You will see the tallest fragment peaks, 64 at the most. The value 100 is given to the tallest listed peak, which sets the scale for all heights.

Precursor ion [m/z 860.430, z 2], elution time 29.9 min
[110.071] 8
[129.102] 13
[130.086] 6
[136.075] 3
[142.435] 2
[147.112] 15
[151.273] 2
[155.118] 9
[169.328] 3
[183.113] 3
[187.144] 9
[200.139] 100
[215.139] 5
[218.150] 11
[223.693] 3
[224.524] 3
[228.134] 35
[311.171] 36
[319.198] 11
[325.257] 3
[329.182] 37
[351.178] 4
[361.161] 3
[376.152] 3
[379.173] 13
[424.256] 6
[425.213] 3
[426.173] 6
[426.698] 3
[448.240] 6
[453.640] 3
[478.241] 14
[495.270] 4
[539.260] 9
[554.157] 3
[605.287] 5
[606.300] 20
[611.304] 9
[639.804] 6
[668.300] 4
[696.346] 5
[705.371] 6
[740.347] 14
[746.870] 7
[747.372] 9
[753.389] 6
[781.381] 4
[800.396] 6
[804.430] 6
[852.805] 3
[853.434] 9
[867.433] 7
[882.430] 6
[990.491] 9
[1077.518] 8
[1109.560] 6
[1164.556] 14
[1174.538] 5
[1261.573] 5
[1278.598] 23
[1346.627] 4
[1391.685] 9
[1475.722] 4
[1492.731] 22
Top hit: [+57.0215]-GITINSSHIEYETAK
Estimated confidence: 0.70
Alternative assignments: anything else, 0.30
Labelled peaks:
imm H: 110.071
y1-H2O: 129.102
y1-NH3: 130.086
imm Y: 136.075
y1: 147.112
internal IT-CO: 187.144
a2: 200.139
internal IT: 215.139
y2: 218.150
b2: 228.134
b3-H2O: 311.171
y3: 319.198
b3: 329.182
b4-H2O: 424.256
b8-H2O++: 425.213
internal NSSH: 426.173
y4: 448.240
y9++: 539.260
y5: 611.304
y11++: 639.804
y12++: 696.346
y6: 740.347
y13++: 746.870
y13++ iso1: 747.372
y7: 853.434
b8: 867.433
y8: 990.491
y9: 1077.518
b10: 1109.560
y10: 1164.556
y11-NH3: 1261.573
y11: 1278.598
y12: 1391.685
y13: 1492.731

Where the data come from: Derived from Prevotella intermedia ATCC 25611 = DSM 20706. The sample: strain: ATCC 25611; medium: brain-heart infusion and tryptic soy broth with hemin, vitamin K and cysteine; time: 24 h growth. The enzyme used for digestion was trypsin. The instrument used was Orbitrap Fusion Lumos.